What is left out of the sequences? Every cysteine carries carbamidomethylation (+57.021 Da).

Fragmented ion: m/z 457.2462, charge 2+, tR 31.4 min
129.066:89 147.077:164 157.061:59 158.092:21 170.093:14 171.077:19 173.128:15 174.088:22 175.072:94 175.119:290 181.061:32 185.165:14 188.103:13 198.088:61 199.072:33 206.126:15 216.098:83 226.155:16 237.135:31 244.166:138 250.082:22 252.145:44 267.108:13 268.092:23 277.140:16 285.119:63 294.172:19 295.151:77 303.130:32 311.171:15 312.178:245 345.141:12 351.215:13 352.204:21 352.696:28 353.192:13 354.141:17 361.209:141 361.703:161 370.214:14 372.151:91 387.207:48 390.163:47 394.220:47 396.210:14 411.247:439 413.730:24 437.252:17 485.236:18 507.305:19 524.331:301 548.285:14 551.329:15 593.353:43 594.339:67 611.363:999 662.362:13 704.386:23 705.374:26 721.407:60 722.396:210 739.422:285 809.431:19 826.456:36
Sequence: SSNTLVHR [moderate, 75%]
Measured neutral mass: 912.478 Da
Matched peaks: a2 147.077, b2-H2O 157.061, y1-NH3 158.092, b2 175.072, y1 175.119, int(NT-CO) 188.103, int(NT-H2O) 198.088, int(NT) 216.098, int(VH) 237.135, int(SNT-H2O) 285.119, y2-NH3 295.151, int(SNT) 303.130, y2 312.178, y6-H2O^2+ 361.209, y6-NH3^2+ 361.703, y6^2+ 370.214, b4-H2O 372.151, b4 390.163, y3-NH3 394.220, y3 411.247, y7^2+ 413.730, b5-H2O 485.236, y4-NH3 507.305, y4 524.331, y6-H2O 721.407, y6-NH3 722.396, y6 739.422, y7-NH3 809.431, y7 826.456

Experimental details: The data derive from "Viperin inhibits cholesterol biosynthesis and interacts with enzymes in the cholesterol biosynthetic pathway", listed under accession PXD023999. The analysed material came from Homo sapiens. Sample conditions: strain: HEK293T; material: cells; genotype: 3x-FLAG empty vector; treatment: anti-FLAG pull-down; extract: anti-FLAG immunoprecipitation. Enzyme used for proteolysis: trypsin. Instrument: Orbitrap Fusion, HCD.